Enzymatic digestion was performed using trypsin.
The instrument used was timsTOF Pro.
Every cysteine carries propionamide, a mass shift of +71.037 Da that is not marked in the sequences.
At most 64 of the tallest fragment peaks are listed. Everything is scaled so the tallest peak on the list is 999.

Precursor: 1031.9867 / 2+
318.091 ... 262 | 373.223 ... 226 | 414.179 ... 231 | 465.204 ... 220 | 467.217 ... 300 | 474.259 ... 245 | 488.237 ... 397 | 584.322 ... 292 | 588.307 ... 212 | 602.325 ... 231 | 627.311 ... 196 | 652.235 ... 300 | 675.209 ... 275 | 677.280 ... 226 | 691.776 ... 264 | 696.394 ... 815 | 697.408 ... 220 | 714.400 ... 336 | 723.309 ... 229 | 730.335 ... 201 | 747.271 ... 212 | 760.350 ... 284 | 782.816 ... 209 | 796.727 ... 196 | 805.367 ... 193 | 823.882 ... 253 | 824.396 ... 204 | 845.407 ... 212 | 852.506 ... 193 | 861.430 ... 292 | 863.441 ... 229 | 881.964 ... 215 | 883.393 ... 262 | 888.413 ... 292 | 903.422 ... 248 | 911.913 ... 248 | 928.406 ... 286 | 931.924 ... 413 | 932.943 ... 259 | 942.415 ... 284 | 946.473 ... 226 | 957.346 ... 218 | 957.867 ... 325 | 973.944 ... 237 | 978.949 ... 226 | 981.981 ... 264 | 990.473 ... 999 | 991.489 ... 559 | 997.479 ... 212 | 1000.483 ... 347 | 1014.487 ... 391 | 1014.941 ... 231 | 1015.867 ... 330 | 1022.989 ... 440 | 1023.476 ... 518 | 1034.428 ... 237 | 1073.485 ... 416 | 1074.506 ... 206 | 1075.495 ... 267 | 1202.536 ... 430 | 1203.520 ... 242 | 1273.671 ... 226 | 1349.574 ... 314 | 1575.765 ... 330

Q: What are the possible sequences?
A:
#1 TVSEALLM[+15.9949]EPTDDGNTTPR: 0.99

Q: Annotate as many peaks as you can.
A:
y3 +TPR 373.223
y4 +T 474.259
y5 +N 588.307
y7 +DG 760.350
y10 +PTD 1073.485
y11 +E 1202.536
y12 +M[+15.9949] 1349.574
y15++ +ALL 823.882
y16++ +E 888.413
y17++ +S 931.924
b5 488.237
b7 +LL 714.400
b8 +M[+15.9949] 861.430
b9 +E 990.473
y6-H2O 627.311
y13-NH3++ 723.309
b7-H2O 696.394
p-H2O++ 1022.989
p-NH3++ 1023.476